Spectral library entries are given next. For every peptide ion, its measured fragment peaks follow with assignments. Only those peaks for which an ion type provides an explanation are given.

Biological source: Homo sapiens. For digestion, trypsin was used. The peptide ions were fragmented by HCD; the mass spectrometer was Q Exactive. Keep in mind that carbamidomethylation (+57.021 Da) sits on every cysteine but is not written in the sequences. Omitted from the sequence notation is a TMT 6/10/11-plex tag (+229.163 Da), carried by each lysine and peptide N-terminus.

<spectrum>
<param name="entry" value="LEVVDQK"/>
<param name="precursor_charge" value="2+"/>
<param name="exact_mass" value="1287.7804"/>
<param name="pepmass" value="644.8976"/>
<moz>230.170 504.334 472.297 785.460 376.276 571.366 718.429 343.254 315.259 619.360 670.434 946.542 817.497 487.308 543.371 444.302 913.518 635.893</moz>
<abundance>999 364 323 278 243 158 148 145 116 107 104 89 88 61 55 29 19 19</abundance>
<ion>"whole tag" "y2" "b2" "b5" "y1" "b3" "y4" "b1" "a1" "y3" "b4" "y6" "y5" "y2-NH3" "a3" "a2" "b6" "parent-H2O²⁺"</ion>
</spectrum>
Assignment confidence: 99%

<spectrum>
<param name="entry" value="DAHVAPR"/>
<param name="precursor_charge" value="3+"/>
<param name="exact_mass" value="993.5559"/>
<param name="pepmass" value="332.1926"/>
<moz>230.170 175.119 345.196 416.234 442.278 343.208 255.145 388.239 272.171 277.150 158.092 553.295 525.299</moz>
<abundance>999 987 788 726 602 576 350 346 304 290 185 105 101</abundance>
<ion>"whole tag" "y1" "b1" "b2" "y4" "y3" "y2-NH3" "a2" "y2" "b3²⁺" "y1-NH3" "b3" "a3"</ion>
</spectrum>
Assignment confidence: 99%

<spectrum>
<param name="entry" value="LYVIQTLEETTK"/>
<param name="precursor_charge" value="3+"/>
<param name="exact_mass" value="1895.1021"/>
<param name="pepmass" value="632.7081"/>
<moz>605.386 718.470 506.318 376.275 477.323 578.370 230.170 846.529 836.456 707.414 343.254 929.566 212.103 947.574 577.392 187.144 818.446 215.139 689.402 315.259 325.187 213.087 818.534 243.134 919.578 241.081 242.150 690.475 949.539 560.362 259.092 231.097 1050.586 459.313 136.076 230.114 343.197</moz>
<abundance>999 612 461 420 369 334 280 222 220 202 186 182 152 115 104 93 77 75 70 67 55 52 47 46 36 35 35 34 33 26 25 25 25 24 23 19 19</abundance>
<ion>"b3" "b4" "b2" "y1" "y2" "y3" "whole tag" "b5" "y5" "y4" "b1" "b6-H2O" "internal QT-H2O" "b6" "a3" "internal TL-CO" "y5-H2O" "internal TL" "y4-H2O" "a1" "internal IQT-H2O" "internal ET-H2O" "a5" "internal LE" "a6" "internal EE-H2O" "internal IQ" "a4" "y6" "y3-H2O" "internal EE" "internal ET" "y7" "y2-H2O" "imm Y" "internal QT" "internal IQT"</ion>
</spectrum>
Assignment confidence: 99%

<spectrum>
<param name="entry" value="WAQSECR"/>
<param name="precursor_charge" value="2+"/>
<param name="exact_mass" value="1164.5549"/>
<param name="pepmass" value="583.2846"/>
<moz>230.170 335.150 175.119 615.345 750.317 831.420 487.286 416.249 702.376 158.092 318.123 133.043 388.254 679.282 551.227 804.429 803.428 674.380 574.279 459.292 159.091</moz>
<abundance>999 410 347 242 207 164 155 153 149 146 132 103 100 47 44 40 40 30 30 28 25</abundance>
<ion>"whole tag" "y2" "y1" "b3" "y6" "b5" "b2" "b1" "b4" "y1-NH3" "y2-NH3" "imm C(cam)" "a1" "y5" "y4" "a5+i" "a5" "a4" "parent-H2O²⁺" "a2" "imm W"</ion>
</spectrum>
Assignment confidence: 99%